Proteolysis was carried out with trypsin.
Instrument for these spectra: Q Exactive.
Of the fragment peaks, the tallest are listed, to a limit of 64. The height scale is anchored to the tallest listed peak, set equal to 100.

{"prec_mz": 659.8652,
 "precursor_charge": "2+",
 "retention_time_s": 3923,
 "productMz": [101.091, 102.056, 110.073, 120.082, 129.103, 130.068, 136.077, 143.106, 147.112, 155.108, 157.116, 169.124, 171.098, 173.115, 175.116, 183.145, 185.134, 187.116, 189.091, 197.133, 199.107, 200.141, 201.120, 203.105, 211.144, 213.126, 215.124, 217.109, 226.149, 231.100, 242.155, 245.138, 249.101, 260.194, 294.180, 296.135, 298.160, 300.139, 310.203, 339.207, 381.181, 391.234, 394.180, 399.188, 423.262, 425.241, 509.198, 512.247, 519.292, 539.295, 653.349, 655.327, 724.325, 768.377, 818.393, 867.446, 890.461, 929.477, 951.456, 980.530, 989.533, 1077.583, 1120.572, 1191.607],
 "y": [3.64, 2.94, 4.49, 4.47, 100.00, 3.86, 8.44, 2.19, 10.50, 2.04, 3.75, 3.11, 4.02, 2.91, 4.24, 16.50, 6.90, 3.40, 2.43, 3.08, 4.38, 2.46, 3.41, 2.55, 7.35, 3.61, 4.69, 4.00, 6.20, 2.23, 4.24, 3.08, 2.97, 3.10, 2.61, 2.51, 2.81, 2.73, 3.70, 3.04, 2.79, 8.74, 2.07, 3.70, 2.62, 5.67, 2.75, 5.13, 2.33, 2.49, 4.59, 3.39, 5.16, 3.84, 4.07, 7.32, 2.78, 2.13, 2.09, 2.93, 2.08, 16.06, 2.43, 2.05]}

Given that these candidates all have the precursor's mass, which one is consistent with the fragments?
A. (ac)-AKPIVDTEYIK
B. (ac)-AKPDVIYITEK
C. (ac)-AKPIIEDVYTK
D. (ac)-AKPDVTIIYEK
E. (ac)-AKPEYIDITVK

Candidate A: (ac)-AKPIVDTEYIK. Matched fragment ions of the b and y series: 11 for A, 7 for B, 7 for C, 6 for D and 6 for E.

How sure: 99%
Fragment annotation:
147.112	y1
260.194	y2
423.262	y3
653.349	y5
768.377	y6
867.446	y7
980.530	y8
1077.583	y9
539.295	y9(2+)
242.155	b2
339.207	b3
129.103	y1-18
102.056	imm(E)
136.077	imm(Y)